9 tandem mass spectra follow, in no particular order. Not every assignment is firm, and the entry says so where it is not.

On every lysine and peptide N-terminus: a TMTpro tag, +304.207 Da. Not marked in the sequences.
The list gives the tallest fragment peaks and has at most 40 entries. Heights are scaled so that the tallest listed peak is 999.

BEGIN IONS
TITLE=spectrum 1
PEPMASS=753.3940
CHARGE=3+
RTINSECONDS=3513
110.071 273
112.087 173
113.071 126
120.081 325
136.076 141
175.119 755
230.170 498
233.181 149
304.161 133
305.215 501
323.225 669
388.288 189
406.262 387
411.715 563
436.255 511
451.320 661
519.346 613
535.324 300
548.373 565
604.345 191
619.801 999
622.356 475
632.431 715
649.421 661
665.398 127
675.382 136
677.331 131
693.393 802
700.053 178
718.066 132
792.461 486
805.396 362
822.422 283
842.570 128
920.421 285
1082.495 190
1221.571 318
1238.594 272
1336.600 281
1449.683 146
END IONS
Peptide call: MVSAVLN(+0.98)GMLDQSFRER - highly likely, 90%
Formula: C90[13C]7H161N25[15N]2O30S2
Backbone bonds with an ion: 9 of 16
Identified fragments:
112.087	immonium R-17
120.081	immonium F
175.119	y_1
304.161	y_2
305.215	tag ion
411.715	y_6^2+
436.255	b_1
535.324	b_2
604.345	b_3-18
619.801	y_10^2+
622.356	b_3
665.398	a_4
675.382	b_4-18
677.331	y_5-17
693.393	b_4
792.461	b_5
805.396	y_6-17
822.422	y_6
920.421	y_7-17
1221.571	y_10-17
1238.594	y_10
1336.600	y_11-17
1449.683	y_12-17

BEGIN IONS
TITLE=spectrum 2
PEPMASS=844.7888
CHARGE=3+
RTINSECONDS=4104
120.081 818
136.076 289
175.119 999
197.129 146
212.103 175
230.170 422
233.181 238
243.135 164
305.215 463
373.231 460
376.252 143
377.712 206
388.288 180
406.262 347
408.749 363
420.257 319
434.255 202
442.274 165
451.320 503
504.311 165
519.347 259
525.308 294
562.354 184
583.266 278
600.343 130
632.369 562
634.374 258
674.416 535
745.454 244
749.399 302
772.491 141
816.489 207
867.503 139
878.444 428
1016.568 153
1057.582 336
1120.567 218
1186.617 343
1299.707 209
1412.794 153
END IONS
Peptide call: TLN(+0.98)DELEIIEGMKFDR - almost certain, 99%
Formula: C99[13C]14H184N22[15N]4O36S
Backbone bonds with an ion: 10 of 15
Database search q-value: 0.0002
Identified fragments:
120.081	immonium F
175.119	y_1
305.215	tag ion
406.262	b_1
519.347	b_2
634.374	b_3
749.399	b_4
878.444	b_5
1057.582	y_6
1120.567	b_7
1186.617	y_7
1299.707	y_8
1412.794	y_9

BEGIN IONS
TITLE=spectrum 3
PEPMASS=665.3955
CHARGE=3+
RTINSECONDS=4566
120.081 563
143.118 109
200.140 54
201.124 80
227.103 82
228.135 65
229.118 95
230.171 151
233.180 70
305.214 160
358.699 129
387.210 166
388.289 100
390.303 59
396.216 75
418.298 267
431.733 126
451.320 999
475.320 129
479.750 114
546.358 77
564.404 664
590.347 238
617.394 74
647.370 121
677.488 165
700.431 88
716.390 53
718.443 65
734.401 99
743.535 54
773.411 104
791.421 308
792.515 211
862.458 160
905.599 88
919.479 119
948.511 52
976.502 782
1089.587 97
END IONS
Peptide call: LGN(+0.98)GSGAGGILDLLK - almost certain, 99%
Formula: C76[13C]14H154N18[15N]4O27
Backbone bonds with an ion: 14 of 14
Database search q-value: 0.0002
Identified fragments:
201.124	LD-28 internal
228.135	GGI internal
229.118	LD internal
305.214	tag ion
390.303	a_1
418.298	b_1
451.320	y_1
475.320	b_2
564.404	y_2
590.347	b_3
647.370	b_4
677.488	y_3
716.390	b_5-18
734.401	b_5
773.411	b_6-18
791.421	b_6
792.515	y_4
862.458	b_7
905.599	y_5
919.479	b_8
948.511	a_9
976.502	b_9
1089.587	b_10

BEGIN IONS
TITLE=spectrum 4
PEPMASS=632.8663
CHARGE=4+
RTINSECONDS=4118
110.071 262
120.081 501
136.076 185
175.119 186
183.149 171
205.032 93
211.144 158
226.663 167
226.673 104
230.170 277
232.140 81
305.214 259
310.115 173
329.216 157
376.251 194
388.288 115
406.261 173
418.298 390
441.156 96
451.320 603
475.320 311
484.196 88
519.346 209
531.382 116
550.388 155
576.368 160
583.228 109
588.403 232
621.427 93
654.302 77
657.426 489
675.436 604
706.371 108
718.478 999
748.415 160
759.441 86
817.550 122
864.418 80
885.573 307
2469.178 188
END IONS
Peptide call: LGISPLMLAAMN(+0.98)GHVPAVK - highly likely, 85% or another sequence or form - less likely, 15%
Formula: C102[13C]14H196N24[15N]4O29S2
Backbone bonds with an ion: 10 of 18
Identified fragments:
110.071	immonium H
183.149	PL-28 internal
211.144	PL internal
305.214	tag ion
310.115	N(+0.98)GH internal
418.298	b_1
441.156	MN(+0.98)GH internal
451.320	y_1
475.320	b_2
550.388	y_2
588.403	b_3
621.427	y_3
657.426	b_4-18
675.436	b_4
718.478	y_4
748.415	y_12-17^2+
817.550	y_5
885.573	b_6

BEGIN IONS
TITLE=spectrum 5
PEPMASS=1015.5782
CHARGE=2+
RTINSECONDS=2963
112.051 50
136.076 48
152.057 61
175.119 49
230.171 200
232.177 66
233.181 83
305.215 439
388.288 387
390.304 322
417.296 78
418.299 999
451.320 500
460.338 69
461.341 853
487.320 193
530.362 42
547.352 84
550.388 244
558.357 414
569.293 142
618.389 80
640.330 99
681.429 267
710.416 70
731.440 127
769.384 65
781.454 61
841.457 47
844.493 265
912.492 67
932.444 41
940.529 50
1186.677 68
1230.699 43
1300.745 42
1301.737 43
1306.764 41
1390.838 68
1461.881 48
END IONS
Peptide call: IC(+47.98)ANKYMVK - highly likely, 90%
Formula: C71[13C]21H155N15[15N]6O24S2
Backbone bonds with an ion: 7 of 8
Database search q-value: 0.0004
Identified fragments:
136.076	immonium Y
305.215	tag ion
390.304	a_1
418.299	b_1
451.320	y_1
547.352	NK internal
550.388	y_2
569.293	b_2
618.389	ANK internal
640.330	b_3
681.429	y_3
710.416	NKY internal
731.440	y_7^2+
769.384	C(+47.98)ANK internal
781.454	ANKY internal
841.457	NKYM internal
844.493	y_4
1186.677	b_5
1390.838	y_6
1461.881	y_7

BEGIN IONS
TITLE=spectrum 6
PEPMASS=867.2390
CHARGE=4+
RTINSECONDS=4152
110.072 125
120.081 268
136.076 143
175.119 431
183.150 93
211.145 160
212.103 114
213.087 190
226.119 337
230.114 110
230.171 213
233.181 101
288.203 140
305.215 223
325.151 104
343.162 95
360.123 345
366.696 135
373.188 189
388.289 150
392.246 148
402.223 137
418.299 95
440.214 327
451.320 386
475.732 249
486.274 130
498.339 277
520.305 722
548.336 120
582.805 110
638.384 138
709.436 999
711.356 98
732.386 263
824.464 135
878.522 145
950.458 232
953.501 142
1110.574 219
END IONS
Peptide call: LGYAGNTEPQFIIPSCIAIKESAK selected as M+3 - about even, 45% or LGYAGNTEPQ(+0.98)FIIPSCIAIKESAK selected as M+2 - less likely, 10% or another sequence or form - about even, 45%
The 1 Da shift has two readings: isotope or deamidation.
Identified fragments, assuming the first:
120.081	immonium F
136.076	immonium Y
305.215	tag ion
418.299	b_1
451.320	y_1
638.384	b_3
1110.574	b_8

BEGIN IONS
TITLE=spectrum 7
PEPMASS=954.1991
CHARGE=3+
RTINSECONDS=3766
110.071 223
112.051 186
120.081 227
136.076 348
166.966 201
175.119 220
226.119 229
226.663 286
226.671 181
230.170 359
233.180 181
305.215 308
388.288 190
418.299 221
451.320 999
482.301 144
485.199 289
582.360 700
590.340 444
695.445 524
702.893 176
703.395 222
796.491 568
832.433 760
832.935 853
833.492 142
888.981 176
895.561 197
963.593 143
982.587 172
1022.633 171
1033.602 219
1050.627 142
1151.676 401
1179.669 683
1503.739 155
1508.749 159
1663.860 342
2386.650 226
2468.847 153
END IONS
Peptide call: RFELLSEPQSGDLTSVTLMK selected as M+1 - almost certain, 99%
Formula: C114[13C]14H213N27[15N]4O39S
Backbone bonds with an ion: 12 of 19
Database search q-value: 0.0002
Identified fragments:
120.081	immonium F
226.119	PQ internal
305.215	tag ion
451.320	y_1
482.301	b_5^2+
485.199	PQSGD internal
582.360	y_2
590.340	b_7^2+
695.445	y_3
702.893	b_9^2+
703.395	b_9^2+ isotope
796.491	y_4
832.433	b_12^2+
832.935	b_12^2+ isotope
833.492	b_4-17
888.981	b_13^2+
895.561	y_5
963.593	b_5
982.587	y_6
1022.633	a_6
1033.602	b_6-17
1050.627	b_6
1151.676	a_7
1179.669	b_7
1663.860	b_12

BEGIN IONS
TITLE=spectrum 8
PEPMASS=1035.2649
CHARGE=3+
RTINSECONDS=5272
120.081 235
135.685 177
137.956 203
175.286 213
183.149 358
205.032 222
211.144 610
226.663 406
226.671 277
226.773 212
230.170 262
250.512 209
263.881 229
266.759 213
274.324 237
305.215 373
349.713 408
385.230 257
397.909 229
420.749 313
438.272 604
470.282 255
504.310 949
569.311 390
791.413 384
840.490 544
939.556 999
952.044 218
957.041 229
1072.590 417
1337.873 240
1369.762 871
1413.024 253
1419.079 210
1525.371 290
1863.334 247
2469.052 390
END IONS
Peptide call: AGAPPAAVPIINMILPTVPALPGPGPGPGR selected as M+1 - about even, 55% or another sequence or form - about even, 45%
Identified fragments:
305.215	tag ion
438.272	PIIN internal
504.310	b_3
569.311	PIINM internal
791.413	y_9
840.490	b_7
939.556	b_8
1072.590	y_12
1369.762	y_15

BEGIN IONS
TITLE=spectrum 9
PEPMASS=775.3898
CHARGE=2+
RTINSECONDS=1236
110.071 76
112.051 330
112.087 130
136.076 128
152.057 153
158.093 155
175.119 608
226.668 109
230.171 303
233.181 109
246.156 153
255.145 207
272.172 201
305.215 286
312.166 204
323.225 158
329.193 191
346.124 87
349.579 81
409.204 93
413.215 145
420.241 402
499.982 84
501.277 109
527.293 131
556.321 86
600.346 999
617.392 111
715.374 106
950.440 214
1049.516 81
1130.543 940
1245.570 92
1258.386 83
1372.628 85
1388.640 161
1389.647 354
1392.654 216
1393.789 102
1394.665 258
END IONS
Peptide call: N(+0.98)GQTEDVATGPR - almost certain, 99%
Formula: C57[13C]7H105N17[15N]2O25
Backbone bonds with an ion: 7 of 11
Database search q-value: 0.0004
Identified fragments:
112.087	immonium R-17
158.093	y_1-17
175.119	y_1
255.145	y_2-17
272.172	y_2
305.215	tag ion
312.166	y_3-17
329.193	y_3
346.124	TED internal
413.215	y_4-17
420.241	b_1
501.277	y_5
600.346	y_6
715.374	y_7
950.440	b_6
1049.516	b_7
1130.543	y_11

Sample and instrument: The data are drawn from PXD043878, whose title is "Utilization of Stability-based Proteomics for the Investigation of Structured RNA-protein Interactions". In terms of species, the sample is from Homo sapiens. Sample conditions: strain: LNCaP; material: nuclear lysate. Digestion of the proteins employed trypsin. Instrument used: Orbitrap Exploris 480. Fragmentation used: HCD.